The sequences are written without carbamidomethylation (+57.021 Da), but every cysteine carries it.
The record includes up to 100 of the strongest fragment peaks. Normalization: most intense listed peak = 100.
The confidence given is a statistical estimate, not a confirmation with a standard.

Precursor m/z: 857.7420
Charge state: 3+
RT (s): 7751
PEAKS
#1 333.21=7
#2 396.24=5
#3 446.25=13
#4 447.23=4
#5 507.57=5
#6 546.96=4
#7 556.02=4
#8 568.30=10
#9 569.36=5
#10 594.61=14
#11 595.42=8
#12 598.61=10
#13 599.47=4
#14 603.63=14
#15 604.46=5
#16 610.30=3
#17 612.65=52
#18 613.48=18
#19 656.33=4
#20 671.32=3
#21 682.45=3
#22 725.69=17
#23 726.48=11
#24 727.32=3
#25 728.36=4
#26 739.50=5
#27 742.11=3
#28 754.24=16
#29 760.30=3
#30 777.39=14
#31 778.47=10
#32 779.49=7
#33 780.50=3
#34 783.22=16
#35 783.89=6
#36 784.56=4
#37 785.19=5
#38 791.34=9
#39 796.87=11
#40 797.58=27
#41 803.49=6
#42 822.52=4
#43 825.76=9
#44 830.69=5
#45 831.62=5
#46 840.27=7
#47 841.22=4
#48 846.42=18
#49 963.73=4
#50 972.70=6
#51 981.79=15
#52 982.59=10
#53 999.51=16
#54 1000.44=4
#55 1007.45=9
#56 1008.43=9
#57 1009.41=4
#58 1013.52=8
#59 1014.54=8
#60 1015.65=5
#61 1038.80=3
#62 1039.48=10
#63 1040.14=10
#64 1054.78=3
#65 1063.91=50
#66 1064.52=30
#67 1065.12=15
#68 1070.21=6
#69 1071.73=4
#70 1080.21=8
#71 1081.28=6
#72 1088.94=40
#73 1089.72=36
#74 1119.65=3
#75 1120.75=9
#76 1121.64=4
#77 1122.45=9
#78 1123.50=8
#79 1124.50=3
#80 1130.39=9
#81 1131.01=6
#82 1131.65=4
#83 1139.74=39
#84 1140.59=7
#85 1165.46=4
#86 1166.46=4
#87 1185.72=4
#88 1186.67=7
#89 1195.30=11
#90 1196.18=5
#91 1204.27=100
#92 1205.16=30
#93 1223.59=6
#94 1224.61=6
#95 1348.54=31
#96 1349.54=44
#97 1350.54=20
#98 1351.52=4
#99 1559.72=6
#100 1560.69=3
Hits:
#1 SNMLPKGPSTPLPEDPN[+0.9840]WNVTEF 0.65
#2 SNMLPKGPSTPLPEDPNWN[+0.9840]VTEF 0.35
Observed mass: 2570.204 Da
Peaks accounted for (best match): b(12)^2 = 612.65, y(19)^2 = 1063.91, b(20)^2 = 1088.94, y(11) = 1348.54, b(14)^2 = 725.69, b(15)^2 = 783.22, b(18)^2 = 981.79, y(6)-H2O = 777.39, b(4) = 446.25, b(19)^2 = 1039.48, y(8) = 1007.45, y(9) = 1122.45, b(10) = 1013.52, b(3) = 333.21, b(12) = 1223.59, y(3) = 396.24, b(7) = 728.36, y(21)^2 = 1185.72, b(4)+i = 447.23, b(11)^2 = 556.02, b(6) = 671.32

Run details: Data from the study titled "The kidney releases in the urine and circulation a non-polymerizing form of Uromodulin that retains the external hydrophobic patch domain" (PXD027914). Derived from Homo sapiens. Sample details: method: Orbitrap Fusion Lumos, chymotrypsin digest, CID. The sample was digested using chymotrypsin. Spectra were acquired by CID fragmentation. Fragment masses are of low resolution, good to about 0.5 m/z.